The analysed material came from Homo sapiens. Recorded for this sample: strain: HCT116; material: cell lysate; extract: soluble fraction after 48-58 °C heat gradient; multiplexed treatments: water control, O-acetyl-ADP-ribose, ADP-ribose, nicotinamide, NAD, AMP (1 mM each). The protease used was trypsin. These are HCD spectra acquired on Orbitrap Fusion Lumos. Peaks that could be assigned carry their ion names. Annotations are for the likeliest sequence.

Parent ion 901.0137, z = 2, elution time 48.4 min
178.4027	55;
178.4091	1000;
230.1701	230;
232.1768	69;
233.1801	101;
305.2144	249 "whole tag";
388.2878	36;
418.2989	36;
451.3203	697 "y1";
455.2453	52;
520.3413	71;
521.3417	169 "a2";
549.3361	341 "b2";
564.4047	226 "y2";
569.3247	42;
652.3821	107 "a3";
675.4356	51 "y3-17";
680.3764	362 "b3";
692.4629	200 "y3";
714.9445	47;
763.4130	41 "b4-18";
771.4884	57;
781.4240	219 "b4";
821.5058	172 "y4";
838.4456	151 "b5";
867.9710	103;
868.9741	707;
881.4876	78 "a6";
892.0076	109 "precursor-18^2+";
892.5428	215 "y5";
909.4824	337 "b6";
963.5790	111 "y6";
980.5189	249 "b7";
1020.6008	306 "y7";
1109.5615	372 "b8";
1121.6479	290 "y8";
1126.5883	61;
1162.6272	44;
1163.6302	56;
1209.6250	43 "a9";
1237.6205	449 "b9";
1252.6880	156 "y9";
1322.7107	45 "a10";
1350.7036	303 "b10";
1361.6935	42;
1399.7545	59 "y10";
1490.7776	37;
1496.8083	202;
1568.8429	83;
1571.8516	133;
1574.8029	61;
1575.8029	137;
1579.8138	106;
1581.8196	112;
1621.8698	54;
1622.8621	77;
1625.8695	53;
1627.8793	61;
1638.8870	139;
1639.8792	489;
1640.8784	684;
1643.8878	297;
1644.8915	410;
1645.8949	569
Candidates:
#1 (tmtpro)-PFMTGAAEQIK(tmtpro) [99%]
Modifications: a TMTpro tag on the N-terminus and a TMTpro tag on K11; Elemental formula: C69[13C]14H135N15[15N]4O22S; Calculated monoisotopic mass: 1800.0101 Da; Error: +1.5 ppm; Cleavages seen: 10 of 10; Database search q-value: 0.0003; Residues the ladder does not order: none